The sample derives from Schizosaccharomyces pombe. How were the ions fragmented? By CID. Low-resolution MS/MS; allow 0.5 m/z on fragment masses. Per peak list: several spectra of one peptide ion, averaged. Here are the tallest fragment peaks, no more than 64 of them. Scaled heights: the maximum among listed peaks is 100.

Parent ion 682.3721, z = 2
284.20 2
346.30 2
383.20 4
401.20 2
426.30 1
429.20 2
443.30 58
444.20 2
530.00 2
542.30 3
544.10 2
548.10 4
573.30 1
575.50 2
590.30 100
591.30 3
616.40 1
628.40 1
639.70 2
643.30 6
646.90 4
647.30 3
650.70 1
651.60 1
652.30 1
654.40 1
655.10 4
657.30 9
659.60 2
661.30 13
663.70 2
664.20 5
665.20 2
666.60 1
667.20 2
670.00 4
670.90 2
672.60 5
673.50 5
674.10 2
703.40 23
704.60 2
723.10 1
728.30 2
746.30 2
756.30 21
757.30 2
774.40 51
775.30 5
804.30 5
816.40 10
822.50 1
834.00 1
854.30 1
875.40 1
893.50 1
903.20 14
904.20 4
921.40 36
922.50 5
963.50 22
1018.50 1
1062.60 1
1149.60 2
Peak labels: {"443.30": "y4", "590.30": "y5 +F", "703.40": "y6 +L", "816.40": "y7 +I", "963.50": "y8 +F", "548.10": "b5", "661.30": "b6 +I", "774.40": "b7 +L", "921.40": "b8 +F", "284.20": "b3-H2O", "383.20": "b4-H2O", "643.30": "b6-H2O", "756.30": "b7-H2O", "673.50": "precursor-H2O++", "444.20": "y4 13C", "591.30": "y5 13C", "704.60": "y6 13C", "757.30": "b7-H2O 13C", "775.30": "b7 13C", "922.50": "b8 13C"}
Assignment: DVSVFILFPNGR
Confidence: 99%
Modifications: none
Chemical formula: C64H98N16O17
Calculated mass: 1362.7296 Da
Backbone bonds with an ion: 5 of 11
Source protein: Threonine synthase (thrc, Q42598)